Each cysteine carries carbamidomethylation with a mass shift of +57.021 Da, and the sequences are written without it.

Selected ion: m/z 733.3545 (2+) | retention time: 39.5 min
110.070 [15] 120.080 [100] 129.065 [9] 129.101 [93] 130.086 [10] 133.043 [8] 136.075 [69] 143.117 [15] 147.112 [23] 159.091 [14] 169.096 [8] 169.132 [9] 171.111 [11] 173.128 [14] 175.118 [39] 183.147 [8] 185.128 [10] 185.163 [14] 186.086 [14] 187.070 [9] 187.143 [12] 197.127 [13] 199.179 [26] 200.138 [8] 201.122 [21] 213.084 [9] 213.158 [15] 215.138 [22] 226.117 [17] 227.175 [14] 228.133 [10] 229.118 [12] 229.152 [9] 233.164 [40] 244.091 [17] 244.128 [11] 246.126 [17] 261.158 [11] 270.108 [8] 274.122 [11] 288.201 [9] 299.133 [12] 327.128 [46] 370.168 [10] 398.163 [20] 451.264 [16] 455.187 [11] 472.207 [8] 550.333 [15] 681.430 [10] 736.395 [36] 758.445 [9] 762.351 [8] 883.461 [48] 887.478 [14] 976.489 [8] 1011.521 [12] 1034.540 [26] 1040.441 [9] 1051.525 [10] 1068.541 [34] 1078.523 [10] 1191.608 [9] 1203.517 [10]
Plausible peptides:
1) [Gln->pyro-Glu]-QTGGAGQFGEVYLR (very strong, 99%)
Formula: C65H96N18O21
Calculated monoisotopic mass: 1464.6997 Da
Precursor mass error: -3.6 ppm
Matched intensity: 47%
Bonds covered: 11 of 13
Measured neutral mass: 1464.694 Da
Fragment annotation:
120.080 → imm. F
136.075 → imm. Y
883.461 → y7
327.128 → b4
175.118 → y1
736.395 → y6
1068.541 → y9
201.122 → EV-CO internal
398.163 → b5
451.264 → y3
550.333 → y4
186.086 → GQ internal
299.133 → a4
229.118 → EV internal
1011.521 → y8
455.187 → b6
370.168 → a5
213.084 → b2
129.065 → GA internal
187.070 → GE internal
288.201 → y2
270.108 → b3

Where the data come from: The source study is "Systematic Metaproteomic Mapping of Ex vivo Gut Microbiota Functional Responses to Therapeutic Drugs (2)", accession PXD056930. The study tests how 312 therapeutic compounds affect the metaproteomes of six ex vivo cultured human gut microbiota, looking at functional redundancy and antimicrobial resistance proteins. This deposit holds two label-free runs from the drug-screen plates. Experimental condition: organism: human gut metagenome; material: feces (ex vivo cultured gut microbiota). The digesting enzyme was trypsin. These are HCD spectra acquired on Orbitrap Exploris 480.